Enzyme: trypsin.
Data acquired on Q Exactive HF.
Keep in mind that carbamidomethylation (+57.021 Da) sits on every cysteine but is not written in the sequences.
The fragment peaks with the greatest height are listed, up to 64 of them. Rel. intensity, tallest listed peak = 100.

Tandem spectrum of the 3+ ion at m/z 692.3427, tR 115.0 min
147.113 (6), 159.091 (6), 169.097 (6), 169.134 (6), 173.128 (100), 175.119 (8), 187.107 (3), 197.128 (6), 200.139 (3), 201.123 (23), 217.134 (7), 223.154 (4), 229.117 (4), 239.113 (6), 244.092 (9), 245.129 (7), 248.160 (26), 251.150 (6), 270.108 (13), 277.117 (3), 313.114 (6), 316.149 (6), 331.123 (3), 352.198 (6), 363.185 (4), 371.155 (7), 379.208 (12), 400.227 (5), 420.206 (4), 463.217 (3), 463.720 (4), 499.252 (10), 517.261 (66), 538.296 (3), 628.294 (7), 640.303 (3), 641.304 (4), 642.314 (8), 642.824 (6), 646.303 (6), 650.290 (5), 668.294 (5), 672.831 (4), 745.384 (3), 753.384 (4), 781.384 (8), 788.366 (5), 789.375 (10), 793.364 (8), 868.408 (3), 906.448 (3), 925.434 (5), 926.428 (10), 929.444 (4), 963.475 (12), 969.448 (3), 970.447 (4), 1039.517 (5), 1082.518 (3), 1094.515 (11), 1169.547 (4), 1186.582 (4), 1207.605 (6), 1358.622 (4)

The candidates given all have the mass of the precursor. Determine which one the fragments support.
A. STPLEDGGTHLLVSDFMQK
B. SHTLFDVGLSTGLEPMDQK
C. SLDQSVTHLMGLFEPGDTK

C = SLDQSVTHLMGLFEPGDTK. b and y ions matched: 2 for A, 1 for B and 16 for C.

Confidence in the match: high, 99%
Marked peaks:
y1	147.113
internal SV-H2O	169.097
a2	173.128
internal SV	187.107
b2	201.123
internal LM-CO	217.134
internal HL-CO	223.154
internal LD	229.117
internal TH	239.113
internal DQ	244.092
internal LM	245.129
y2	248.160
internal HL	251.150
internal PGD	270.108
internal FE	277.117
internal DQS-H2O	313.114
b3	316.149
internal DQS	331.123
internal THL	352.198
y3	363.185
internal PGDT	371.155
y4	420.206
y5-H2O	499.252
y5	517.261
y6-H2O	628.294
y6	646.303
y12++	672.831
y7	793.364
b8	868.408
y8	906.448
y17-NH3++	929.444
y9	963.475
y10	1094.515
b11	1169.547
y11	1207.605